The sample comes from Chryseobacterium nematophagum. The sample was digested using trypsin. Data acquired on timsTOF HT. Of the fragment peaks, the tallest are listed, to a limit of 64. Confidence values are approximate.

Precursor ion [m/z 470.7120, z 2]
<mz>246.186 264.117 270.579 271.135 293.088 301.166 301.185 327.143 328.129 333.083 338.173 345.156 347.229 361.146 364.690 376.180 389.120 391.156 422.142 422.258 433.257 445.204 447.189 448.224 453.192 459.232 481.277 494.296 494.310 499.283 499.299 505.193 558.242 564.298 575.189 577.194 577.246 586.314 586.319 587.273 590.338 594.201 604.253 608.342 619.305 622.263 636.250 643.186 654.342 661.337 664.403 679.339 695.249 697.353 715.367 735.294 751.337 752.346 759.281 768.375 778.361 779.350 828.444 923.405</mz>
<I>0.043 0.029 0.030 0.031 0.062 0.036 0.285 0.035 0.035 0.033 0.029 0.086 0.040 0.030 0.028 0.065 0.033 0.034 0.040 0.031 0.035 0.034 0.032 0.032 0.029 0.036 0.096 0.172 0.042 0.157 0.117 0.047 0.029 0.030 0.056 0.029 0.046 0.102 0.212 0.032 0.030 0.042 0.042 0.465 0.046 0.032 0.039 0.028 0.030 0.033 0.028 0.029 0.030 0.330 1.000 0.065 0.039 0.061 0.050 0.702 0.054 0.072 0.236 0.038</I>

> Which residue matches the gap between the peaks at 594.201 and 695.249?
The difference is 101.048, which corresponds to threonine (T), residue mass 101.048.

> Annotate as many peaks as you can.
m/z 333.08: b3
m/z 347.23: y3
m/z 376.18: y6-NH3(2+)
m/z 494.30: y4
m/z 590.34: y5-H2O
m/z 594.20: b5
m/z 608.34: y5
m/z 695.25: b6
m/z 751.34: y6-NH3
m/z 768.38: y6

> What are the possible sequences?
#1 GN[Deamidated]C[Carbamidomethyl]NFTVK - firm